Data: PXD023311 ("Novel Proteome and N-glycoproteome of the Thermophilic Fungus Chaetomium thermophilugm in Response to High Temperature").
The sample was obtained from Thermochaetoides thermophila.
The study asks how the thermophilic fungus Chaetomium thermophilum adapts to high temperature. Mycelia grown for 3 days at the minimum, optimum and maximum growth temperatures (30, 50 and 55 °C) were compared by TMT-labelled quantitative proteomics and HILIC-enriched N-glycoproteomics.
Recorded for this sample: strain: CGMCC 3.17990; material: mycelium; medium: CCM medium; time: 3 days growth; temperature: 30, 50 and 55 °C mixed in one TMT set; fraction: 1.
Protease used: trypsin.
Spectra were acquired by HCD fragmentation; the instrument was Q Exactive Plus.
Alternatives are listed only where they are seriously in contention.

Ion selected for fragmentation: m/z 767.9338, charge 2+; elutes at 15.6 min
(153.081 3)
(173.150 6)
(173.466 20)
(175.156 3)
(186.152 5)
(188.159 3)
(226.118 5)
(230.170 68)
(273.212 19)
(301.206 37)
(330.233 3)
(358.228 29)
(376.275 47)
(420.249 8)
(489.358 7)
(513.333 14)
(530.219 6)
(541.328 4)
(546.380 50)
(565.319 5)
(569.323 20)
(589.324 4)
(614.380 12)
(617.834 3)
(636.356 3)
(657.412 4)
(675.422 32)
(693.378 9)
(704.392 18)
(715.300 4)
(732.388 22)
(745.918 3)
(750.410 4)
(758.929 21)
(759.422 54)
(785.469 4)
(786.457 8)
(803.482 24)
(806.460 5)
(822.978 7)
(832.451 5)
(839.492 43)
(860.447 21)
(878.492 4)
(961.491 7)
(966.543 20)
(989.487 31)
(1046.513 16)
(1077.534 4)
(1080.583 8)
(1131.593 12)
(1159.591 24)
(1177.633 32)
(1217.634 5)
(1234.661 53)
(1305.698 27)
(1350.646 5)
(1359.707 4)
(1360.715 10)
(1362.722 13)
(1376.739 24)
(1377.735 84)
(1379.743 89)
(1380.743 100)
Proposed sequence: [TMT6plex]-AGPNYQEGLK[TMT6plex] 0.99
Elemental formula: C63[13C]8H113N15[15N]2O20
Theoretical neutral mass: 1533.8557 Da
Mass error: -1.7 ppm
Matched intensity: 57%
From protein: ATP citrate synthase (CTHT_0015970, G0S248)
Protein's organism: Chaetomium thermophilum
Measured neutral mass: 1533.853 Da
Labelled peaks:
(153.081 3) (none)
(173.150 6) (none)
(173.466 20) (none)
(175.156 3) (none)
(186.152 5) (none)
(188.159 3) (none)
(226.118 5) (none)
(230.170 68) (intact tag)
(273.212 19) (a1)
(301.206 37) (b1)
(330.233 3) (a2)
(358.228 29) (b2)
(376.275 47) (y1)
(420.249 8) (none)
(489.358 7) (y2)
(513.333 14) (none)
(530.219 6) (none)
(541.328 4) (a4)
(546.380 50) (y3)
(565.319 5) (none)
(569.323 20) (b4)
(589.324 4) (y8^2)
(614.380 12) (none)
(617.834 3) (y9^2)
(636.356 3) (none)
(657.412 4) (y4-H2O)
(675.422 32) (y4)
(693.378 9) (none)
(704.392 18) (a5)
(715.300 4) (none)
(732.388 22) (b5)
(745.918 3) (none)
(750.410 4) (none)
(758.929 21) (prec-H2O^2)
(759.422 54) (prec-NH3^2)
(785.469 4) (y5-H2O)
(786.457 8) (y5-NH3)
(803.482 24) (y5)
(806.460 5) (none)
(822.978 7) (none)
(832.451 5) (a6)
(839.492 43) (none)
(860.447 21) (b6)
(878.492 4) (none)
(961.491 7) (a7)
(966.543 20) (y6)
(989.487 31) (b7)
(1046.513 16) (b8)
(1077.534 4) (none)
(1080.583 8) (y7)
(1131.593 12) (a9)
(1159.591 24) (b9)
(1177.633 32) (y8)
(1217.634 5) (y9-NH3)
(1234.661 53) (y9)
(1305.698 27) (none)
(1350.646 5) (none)
(1359.707 4) (none)
(1360.715 10) (none)
(1362.722 13) (none)
(1376.739 24) (none)
(1377.735 84) (none)
(1379.743 89) (none)
(1380.743 100) (none)